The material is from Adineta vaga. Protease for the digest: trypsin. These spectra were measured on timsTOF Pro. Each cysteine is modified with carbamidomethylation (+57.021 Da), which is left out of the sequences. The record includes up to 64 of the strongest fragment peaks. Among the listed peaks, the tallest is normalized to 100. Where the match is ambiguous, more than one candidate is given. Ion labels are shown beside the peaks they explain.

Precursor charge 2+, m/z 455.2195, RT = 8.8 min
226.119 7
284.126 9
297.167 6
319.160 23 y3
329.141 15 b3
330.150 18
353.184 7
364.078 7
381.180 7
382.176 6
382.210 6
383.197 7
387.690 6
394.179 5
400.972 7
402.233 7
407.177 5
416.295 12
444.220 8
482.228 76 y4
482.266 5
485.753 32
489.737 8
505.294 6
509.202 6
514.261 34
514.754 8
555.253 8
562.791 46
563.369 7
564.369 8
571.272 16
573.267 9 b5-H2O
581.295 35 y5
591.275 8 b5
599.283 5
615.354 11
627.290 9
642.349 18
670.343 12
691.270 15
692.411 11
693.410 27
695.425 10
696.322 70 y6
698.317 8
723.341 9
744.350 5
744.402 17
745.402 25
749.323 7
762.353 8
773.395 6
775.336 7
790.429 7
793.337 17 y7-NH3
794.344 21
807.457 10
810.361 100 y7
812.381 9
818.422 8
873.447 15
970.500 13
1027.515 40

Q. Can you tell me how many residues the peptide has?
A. The peptide has 8 residues.

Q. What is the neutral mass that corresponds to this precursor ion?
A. 908.424 Da, where the mass equals 2 times (m/z − 1.00728).

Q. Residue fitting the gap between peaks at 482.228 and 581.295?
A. Subtraction gives 99.067, which matches the residue mass of valine (V) (99.068).

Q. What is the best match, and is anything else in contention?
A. VNDVYGDK
Estimated probability: 99%

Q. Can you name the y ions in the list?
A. y3, y4, y5, y6 and y7.

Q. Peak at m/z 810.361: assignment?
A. The ion observed at m/z 810.361 is y7. It represents the last 7 residues (NDVYGDK), charge 1+.

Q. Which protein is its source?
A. Glycine cleavage system P protein (EDS130_LOCUS8209, A0A813TXV4, Adineta ricciae), residues 971 to 978 (other genes whose proteins hold it: 9).